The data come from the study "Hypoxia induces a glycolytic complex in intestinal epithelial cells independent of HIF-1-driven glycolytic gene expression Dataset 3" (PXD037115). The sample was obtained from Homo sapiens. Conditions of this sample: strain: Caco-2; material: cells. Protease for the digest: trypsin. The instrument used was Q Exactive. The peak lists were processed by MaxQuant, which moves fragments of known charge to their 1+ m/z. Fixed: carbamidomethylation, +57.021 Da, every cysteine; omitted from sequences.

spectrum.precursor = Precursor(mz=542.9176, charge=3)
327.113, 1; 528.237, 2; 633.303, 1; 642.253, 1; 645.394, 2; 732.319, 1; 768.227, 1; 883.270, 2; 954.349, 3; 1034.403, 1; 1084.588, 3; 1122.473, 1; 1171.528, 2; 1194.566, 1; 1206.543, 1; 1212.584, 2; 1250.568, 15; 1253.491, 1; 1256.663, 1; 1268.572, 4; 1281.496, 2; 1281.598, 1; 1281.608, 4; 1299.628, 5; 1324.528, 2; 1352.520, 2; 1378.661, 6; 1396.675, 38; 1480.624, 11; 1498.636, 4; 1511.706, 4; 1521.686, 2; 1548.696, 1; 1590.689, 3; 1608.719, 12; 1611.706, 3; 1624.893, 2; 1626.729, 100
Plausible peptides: not identified